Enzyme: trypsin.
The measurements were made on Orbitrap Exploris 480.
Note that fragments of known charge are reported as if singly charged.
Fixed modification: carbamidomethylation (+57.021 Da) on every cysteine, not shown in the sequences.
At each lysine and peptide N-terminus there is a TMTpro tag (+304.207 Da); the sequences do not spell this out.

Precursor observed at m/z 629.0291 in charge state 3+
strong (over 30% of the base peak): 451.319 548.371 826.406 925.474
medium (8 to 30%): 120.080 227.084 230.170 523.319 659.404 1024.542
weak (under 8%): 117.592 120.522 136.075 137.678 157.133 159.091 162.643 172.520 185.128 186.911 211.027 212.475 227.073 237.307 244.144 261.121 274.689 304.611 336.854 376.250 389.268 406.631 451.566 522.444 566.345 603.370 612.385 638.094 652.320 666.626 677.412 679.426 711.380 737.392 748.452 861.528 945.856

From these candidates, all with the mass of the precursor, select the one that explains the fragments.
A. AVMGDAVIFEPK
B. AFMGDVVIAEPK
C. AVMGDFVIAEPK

Answer: B (AFMGDVVIAEPK). The b and y ion matches total 5 for A, 12 for B and 9 for C.

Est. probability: 0.99
Interpreted peaks:
826.406 → b5
548.371 → y2
925.474 → b6
451.319 → y1
1024.542 → b7
120.080 → F immonium
523.319 → b2
659.404 → y3-H2O
677.412 → y3
185.128 → internal IA
274.689 → y2²⁺
748.452 → y4
376.250 → b1
711.380 → b4
861.528 → y5
157.133 → internal IA-CO